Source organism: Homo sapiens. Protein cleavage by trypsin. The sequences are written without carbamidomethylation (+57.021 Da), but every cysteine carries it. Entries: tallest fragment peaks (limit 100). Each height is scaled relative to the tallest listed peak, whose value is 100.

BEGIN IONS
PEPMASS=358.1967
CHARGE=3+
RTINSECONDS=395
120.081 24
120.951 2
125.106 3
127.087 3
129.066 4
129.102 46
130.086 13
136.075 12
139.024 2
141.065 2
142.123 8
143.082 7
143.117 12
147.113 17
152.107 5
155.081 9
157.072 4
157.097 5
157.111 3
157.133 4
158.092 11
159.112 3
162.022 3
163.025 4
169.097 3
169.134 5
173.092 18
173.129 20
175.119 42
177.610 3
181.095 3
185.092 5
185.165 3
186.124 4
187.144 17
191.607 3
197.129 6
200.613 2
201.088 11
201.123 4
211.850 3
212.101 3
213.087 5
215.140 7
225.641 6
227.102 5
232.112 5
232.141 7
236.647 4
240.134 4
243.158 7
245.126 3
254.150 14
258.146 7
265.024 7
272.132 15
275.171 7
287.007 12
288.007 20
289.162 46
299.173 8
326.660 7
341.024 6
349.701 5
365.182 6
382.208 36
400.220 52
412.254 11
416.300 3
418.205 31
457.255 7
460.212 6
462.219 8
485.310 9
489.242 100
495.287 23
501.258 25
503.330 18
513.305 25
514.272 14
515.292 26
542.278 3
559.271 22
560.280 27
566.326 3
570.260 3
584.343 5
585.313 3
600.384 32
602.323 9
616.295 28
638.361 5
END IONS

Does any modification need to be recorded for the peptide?
The answer is no.

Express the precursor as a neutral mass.
Subtract 1.00728 from the m/z and multiply the result by 3: 1071.568 Da.

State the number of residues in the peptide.
10 residues.

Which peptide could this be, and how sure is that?
KEAAALEQGR
ID confidence: almost certain

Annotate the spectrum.
ion	m/z
y_1-NH3	158.092
y_1	175.119
b_4-H2O++	191.607
b_4++	200.613
y_2	232.141
b_2-H2O	240.134
y_4++	245.126
b_2	258.146
b_4-H2O	382.208
b_4	400.220
y_4	489.242
b_6-H2O	566.326
b_6	584.343
y_5	602.323